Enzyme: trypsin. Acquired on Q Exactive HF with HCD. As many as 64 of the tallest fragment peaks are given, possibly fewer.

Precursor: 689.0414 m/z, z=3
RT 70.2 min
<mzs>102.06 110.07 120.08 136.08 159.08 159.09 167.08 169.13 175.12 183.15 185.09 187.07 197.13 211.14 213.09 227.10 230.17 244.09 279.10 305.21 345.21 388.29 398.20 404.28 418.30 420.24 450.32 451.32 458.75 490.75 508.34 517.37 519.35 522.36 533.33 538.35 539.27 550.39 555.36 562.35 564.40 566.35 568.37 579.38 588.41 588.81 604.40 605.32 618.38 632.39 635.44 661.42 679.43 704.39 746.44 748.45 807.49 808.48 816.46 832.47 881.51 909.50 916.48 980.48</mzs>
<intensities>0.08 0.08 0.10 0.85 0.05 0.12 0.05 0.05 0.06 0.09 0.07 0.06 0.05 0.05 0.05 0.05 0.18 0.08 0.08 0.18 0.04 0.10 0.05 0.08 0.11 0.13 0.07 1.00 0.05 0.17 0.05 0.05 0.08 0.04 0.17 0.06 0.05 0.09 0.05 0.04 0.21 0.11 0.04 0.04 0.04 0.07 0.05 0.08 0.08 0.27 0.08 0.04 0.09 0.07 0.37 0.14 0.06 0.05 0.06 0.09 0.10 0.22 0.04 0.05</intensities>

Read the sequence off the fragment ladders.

Converting the precursor at m/z 689.0414 (3+) to neutral mass gives 2064.102 Da.

y series, read from the C-terminus, beginning at water plus a proton (19.018):
y1 451.32: +432.30 = K(+304.21)
y2 564.40: +113.08 = L/I
y3 635.44: +71.04 = A
y5 807.49: +172.05 = perhaps D + G (order unknown)
Remaining mass between the last y ion and MH+: 1257.62 = a stretch of undetermined residues

b ladder, read from the N-terminal end, beginning with a proton (1.007):
b1 420.24: +419.23 = D with the terminal +304.21
b2 533.33: +113.09 = L/I
b3 632.39: +99.06 = V
b ion 746.44: +114.05 = a mass that would fit N, or G + G
b ion 909.50: +163.06 = Y

Given the precursor mass, the b ion at 909.50 and the y ion at 807.49 break bonds that are 349.13 apart: perhaps W + Y (order unknown)

What the steps support is (+304.21)-DLV[114.05 Da]Y[349.13 Da][172.05 Da]ALK(+304.21); they leave the rest open. Mass does not tell L from I, so L stands for either.

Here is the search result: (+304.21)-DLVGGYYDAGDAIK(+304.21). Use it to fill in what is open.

- GG: calculated 114.043, observed 114.05
- YDA: calculated 349.127, observed 349.13
- GD: calculated 172.048, observed 172.05
Whole peptide: calculated 2064.102 Da, measured 2064.102.

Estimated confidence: high, 99%
What each peak is: 136.08 imm. Y | 159.08 int DA-28 | 187.07 int DA | 244.09 int DAG | 279.10 int YD | 305.21 tag ion | 420.24 b1 | 451.32 y1 | 533.33 b2 | 564.40 y2 | 604.40 a3 | 632.39 b3 | 635.44 y3 | 746.44 b5 | 807.49 y5 | 881.51 a6 | 909.50 b6